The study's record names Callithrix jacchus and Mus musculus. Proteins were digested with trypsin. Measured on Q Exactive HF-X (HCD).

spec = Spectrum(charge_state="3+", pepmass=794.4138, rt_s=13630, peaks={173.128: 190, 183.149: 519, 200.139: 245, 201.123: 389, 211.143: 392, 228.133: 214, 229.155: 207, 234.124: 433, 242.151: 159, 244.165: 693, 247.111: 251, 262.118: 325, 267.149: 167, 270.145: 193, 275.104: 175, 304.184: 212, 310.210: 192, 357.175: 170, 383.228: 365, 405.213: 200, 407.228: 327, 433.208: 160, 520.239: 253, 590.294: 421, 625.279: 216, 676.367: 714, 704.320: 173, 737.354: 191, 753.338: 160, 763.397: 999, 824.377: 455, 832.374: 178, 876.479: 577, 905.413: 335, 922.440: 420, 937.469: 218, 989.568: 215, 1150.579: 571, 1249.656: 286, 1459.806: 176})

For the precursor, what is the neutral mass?
2380.220 Da, calculated as (m/z − 1.00728) × 3.

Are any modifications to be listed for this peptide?
Yes. Modification list: carboxymethylation on C12.

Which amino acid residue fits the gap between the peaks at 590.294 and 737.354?
The gap is 147.060, which matches phenylalanine (F), residue mass 147.068.

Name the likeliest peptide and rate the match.
NFTNLFGQPLVC(+58.01)LLSPTAYPK
How sure: 99%
Next best: none

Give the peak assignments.
763.397 [y7], 676.367 [y6], 244.165 [y2], 876.479 [y8], 1150.579 [y10], 183.149 [internal PL-CO], 234.124 [a2], 590.294 [b5], 922.440 [b8], 211.143 [internal PL], 201.123 [internal LS], 905.413 [b8-NH3], 407.228 [y3], 262.118 [b2], 1249.656 [y11], 247.111 [internal C(+58.01)L-CO], 200.139 [internal NL-CO], 989.568 [y9], 228.133 [internal NL], 270.145 [internal PTA], 310.210 [internal PLV], 737.354 [b6], 173.128 [internal LS-CO], 1459.806 [y13], 275.104 [internal C(+58.01)L], 357.175 [internal SPTA], 433.208 [internal PTAY]